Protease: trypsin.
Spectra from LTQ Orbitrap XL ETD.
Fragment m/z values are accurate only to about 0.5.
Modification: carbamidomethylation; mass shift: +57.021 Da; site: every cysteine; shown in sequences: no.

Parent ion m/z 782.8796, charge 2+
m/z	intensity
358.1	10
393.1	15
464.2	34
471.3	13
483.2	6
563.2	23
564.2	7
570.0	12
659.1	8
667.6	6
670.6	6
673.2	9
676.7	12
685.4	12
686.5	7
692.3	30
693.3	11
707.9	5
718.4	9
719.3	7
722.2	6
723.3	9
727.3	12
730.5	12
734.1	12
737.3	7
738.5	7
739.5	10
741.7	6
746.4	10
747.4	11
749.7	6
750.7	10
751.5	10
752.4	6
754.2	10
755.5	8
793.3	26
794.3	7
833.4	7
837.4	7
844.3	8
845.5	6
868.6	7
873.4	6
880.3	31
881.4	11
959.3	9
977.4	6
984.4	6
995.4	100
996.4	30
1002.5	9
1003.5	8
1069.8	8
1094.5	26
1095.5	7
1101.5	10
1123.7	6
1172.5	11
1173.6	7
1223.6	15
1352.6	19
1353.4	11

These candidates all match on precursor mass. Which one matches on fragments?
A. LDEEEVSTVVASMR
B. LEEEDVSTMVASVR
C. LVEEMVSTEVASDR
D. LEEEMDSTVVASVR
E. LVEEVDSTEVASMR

Choice E (LVEEVDSTEVASMR). Number of matched b and y ions: 7 for A, 0 for B, 5 for C, 1 for D and 18 for E.

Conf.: high
Assigned peaks:
| m/z | ion |
|---|---|
| 393.1 | y3 |
| 464.2 | y4 |
| 471.3 | b4 |
| 563.2 | y5 |
| 564.2 | y5 13C |
| 676.7 | y12^2+ |
| 685.4 | b6 |
| 686.5 | b6 13C |
| 692.3 | y6 |
| 693.3 | y6 13C |
| 793.3 | y7 |
| 794.3 | y7 13C |
| 873.4 | b8 |
| 880.3 | y8 |
| 881.4 | y8 13C |
| 977.4 | y9-H2O |
| 984.4 | b9-H2O |
| 995.4 | y9 |
| 996.4 | y9 13C |
| 1002.5 | b9 |
| 1094.5 | y10 |
| 1095.5 | y10 13C |
| 1101.5 | b10 |
| 1172.5 | b11 |
| 1173.6 | b11 13C |
| 1223.6 | y11 |
| 1352.6 | y12 |
| 1353.4 | y12 13C |